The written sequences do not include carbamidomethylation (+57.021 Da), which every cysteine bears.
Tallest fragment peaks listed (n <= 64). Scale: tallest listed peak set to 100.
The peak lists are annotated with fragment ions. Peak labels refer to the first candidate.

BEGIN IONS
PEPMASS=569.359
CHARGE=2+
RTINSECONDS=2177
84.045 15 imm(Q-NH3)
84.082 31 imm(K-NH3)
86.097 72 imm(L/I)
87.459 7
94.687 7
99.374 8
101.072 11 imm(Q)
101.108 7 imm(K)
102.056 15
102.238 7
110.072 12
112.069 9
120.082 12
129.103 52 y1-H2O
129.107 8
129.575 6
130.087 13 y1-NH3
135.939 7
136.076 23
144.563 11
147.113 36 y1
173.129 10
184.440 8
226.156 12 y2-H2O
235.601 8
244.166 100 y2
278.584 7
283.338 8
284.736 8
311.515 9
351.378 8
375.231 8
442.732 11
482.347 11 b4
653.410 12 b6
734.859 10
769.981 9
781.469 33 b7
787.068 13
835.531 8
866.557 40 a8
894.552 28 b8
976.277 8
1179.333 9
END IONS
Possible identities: {"RVLLGNQLPK": 0.99}
Modifications: none | Chemical formula: C51H92N16O13 | Calculated monoisotopic mass: 1136.7030 Da | Bonds covered: 5 of 9 | Neutral mass: 1136.703 Da

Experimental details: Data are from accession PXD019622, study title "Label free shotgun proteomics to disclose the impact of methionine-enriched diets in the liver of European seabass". Organism(s): Dicentrarchus labrax. Recorded for this sample: material: liver; time: 85 days of feeding. The protein sample was treated with trypsin for digestion. Tandem mass spectra were obtained on Q Exactive.